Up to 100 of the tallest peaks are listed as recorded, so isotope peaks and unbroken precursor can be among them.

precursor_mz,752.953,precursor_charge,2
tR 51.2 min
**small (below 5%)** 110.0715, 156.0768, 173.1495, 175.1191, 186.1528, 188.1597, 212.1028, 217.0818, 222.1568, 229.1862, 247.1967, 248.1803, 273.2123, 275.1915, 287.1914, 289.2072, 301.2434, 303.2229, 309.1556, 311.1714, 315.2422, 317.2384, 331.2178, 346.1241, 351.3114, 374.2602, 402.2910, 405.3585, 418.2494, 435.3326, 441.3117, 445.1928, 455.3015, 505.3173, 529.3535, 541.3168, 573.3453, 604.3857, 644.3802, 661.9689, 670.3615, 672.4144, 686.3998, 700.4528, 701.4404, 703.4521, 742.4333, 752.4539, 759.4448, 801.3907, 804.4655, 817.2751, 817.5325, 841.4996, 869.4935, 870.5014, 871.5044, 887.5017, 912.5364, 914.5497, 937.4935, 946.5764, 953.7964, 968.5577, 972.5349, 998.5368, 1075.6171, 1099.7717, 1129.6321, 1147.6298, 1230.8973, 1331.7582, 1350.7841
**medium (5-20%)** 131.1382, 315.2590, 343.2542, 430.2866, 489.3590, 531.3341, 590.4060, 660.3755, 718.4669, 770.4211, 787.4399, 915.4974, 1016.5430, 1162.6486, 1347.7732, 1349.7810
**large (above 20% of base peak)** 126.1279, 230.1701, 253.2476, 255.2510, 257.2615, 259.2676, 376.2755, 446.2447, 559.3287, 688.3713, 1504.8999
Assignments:
376.2755: y1
489.3590: y2
590.4060: y3
718.4669: y4
817.5325: y5
946.5764: y6
1075.6171: y7
1162.6486: y8
343.2542: b1
430.2866: b2
559.3287: b3
688.3713: b4
787.4399: b5
915.4974: b6
1016.5430: b7
1129.6321: b8
700.4528: y4-H2O
701.4404: y4-NH3
541.3168: b3-H2O
670.3615: b4-H2O
998.5368: b7-H2O
315.2590: a1
402.2910: a2
531.3341: a3
660.3755: a4
759.4448: a5
887.5017: a6
1504.8999: precursor
346.1241: int SEE
445.1928: int SEEV
230.1701: tag ion
126.1279: reporter
131.1382: reporter
Interpretation: [+229.1629]-LSEEVQTLK[+229.1629] (99%)
Elemental formula: C61[13C]8H119N13[15N]2O21 | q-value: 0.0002 | Protein's organism: Pisum sativum | Neutral mass: 1503.891 Da | Residues whose order the peaks leave open: none

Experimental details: This sample is of Lathyrus oleraceus subsp. oleraceus origin. Conditions of this sample: material: seed protein isolate. The digesting enzyme was trypsin. The instrument in this experiment was Q Exactive.